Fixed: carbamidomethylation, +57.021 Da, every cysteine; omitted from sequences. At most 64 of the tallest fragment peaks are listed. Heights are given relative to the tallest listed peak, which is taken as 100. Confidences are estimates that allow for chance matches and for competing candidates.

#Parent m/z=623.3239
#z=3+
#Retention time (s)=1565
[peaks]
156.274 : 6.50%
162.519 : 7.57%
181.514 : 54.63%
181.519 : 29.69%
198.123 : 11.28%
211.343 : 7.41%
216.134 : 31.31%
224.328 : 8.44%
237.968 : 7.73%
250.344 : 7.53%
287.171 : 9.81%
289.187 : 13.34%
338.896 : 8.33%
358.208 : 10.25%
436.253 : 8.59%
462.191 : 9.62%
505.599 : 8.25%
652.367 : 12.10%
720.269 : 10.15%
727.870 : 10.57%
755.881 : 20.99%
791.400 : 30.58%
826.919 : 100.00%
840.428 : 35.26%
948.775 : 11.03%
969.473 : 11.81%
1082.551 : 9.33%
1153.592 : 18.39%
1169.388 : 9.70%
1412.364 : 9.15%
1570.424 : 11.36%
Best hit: SKAAGGDKALEGMSYIAAK 99%
Mods: none; Formula: C80H134N22O27S; Calculated monoisotopic mass: 1866.9509 Da; Error: -0.6 ppm; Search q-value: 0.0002; Observed mass: 1866.950 Da; Order not shown by the fragments: S1-K2, G5-K8, G12-M13, S14-I16, A17-K19
Fragment matches: 198.123 is b2-18, 216.134 is b2, 287.171 is b3, 289.187 is y3, 358.208 is b4, 652.367 is y6, 755.881 is y15^2+, 791.400 is y16^2+, 826.919 is y17^2+, 840.428 is y8, 969.473 is y9, 1082.551 is y10, 1153.592 is y11

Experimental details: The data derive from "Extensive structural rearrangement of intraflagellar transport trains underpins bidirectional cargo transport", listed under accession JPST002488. Sample organism: Chlamydomonas reinhardtii. The sample: strain: CC-4422 (dhc1b-3, mt+); genotype: dhc1b-3 temperature-sensitive dynein-2 heavy chain mutant; material: cilia; treatment: 34 °C for 10 hours, in situ DSSO cross-linking; medium: Tris-acetate-phosphate (TAP); extract: DSSO cross-linked peptides, size exclusion chromatography fraction; fraction: SEC C4. enzyme=trypsin. These spectra were measured on Orbitrap Eclipse.